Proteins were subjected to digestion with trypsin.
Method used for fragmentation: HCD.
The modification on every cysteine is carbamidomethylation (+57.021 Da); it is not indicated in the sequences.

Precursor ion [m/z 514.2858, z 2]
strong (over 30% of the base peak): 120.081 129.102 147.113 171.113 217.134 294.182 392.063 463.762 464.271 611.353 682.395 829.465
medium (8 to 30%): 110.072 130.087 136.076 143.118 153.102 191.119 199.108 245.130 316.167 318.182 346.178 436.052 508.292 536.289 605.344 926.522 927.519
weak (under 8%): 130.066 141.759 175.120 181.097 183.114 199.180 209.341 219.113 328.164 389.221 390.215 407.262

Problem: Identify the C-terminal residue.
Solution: The residue is lysine (K).

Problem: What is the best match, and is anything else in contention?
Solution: TPFAFGLFK
Confidence: high, 99%
Alternatives: none in contention

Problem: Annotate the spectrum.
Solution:
| m/z | ion |
|---|---|
| 120.081 | immonium F |
| 129.102 | y1-H2O |
| 130.087 | y1-NH3 |
| 147.113 | y1 |
| 171.113 | a2 |
| 181.097 | b2-H2O |
| 191.119 | int. FA-CO |
| 199.108 | b2 |
| 217.134 | int. PF-CO |
| 219.113 | int. FA |
| 245.130 | int. PF |
| 294.182 | y2 |
| 316.167 | int. PFA |
| 318.182 | a3 |
| 328.164 | b3-H2O |
| 346.178 | b3 |
| 389.221 | int. AFGL |
| 407.262 | y3 |
| 463.762 | y8++ |
| 611.353 | y5 |
| 682.395 | y6 |
| 829.465 | y7 |
| 926.522 | y8 |
| 927.519 | y8 M+1 |

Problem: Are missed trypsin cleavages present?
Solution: Missed sites: 0.

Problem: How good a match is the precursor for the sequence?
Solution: Calculation gives m/z 514.2842, hence an error of +3.1 ppm.

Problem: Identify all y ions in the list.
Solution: y1, y2, y3, y5, y6, y7 and y8.

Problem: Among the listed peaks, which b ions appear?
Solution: b2 and b3.